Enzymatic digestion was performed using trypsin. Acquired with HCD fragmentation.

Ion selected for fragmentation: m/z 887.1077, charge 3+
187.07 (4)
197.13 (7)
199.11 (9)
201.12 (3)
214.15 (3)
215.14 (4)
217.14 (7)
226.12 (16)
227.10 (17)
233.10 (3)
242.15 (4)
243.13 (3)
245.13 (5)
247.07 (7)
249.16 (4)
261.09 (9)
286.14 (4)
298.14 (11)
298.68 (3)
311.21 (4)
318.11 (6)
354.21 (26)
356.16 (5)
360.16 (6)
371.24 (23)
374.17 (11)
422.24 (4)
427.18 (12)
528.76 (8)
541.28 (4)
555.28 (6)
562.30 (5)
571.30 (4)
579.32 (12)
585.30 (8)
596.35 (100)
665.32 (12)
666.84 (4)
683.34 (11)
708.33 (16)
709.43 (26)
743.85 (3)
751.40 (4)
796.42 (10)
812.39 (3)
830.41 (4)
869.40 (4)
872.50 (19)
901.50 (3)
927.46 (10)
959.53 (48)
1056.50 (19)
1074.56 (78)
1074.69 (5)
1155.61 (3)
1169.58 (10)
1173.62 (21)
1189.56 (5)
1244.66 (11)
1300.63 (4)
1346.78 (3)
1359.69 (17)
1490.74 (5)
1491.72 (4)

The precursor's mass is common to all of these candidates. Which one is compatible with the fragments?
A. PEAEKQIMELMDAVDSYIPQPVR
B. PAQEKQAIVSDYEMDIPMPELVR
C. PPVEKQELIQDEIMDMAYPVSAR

Option: A; peptide: PEAEKQIMELMDAVDSYIPQPVR.

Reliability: secure
Interpreted peaks: y3 = 371.24, y5 = 596.35, y5^2+ = 298.68, y6 = 709.43, y7 = 872.50, y8 = 959.53, y9 = 1074.56, y10 = 1173.62, y11 = 1244.66, y12 = 1359.69, y13 = 1490.74, b2 = 227.10, b3 = 298.14, b4 = 427.18, b5 = 555.28, b6 = 683.34, b7 = 796.42, b8 = 927.46, b9 = 1056.50, b9^2+ = 528.76, b10 = 1169.58, b10^2+ = 585.30, b11 = 1300.63, b12^2+ = 708.33, b13^2+ = 743.85, y3-NH3 = 354.21, y5-NH3 = 579.32, y10-H2O = 1155.61, b6-H2O = 665.32, a2 = 199.11, int DA = 187.07, int PV = 197.13, int QI-CO = 214.15, int EL-CO = 215.14, int IM-CO = 217.14, int PQ = 226.12, int ME-CO = 233.10, int QI = 242.15, int EL = 243.13, int IM = 245.13, int MD = 247.07, int ME = 261.09, int DAV = 286.14, int MDA = 318.11, int IME-H2O = 356.16, int LMD = 360.16, int IME = 374.17, int PQPV = 422.24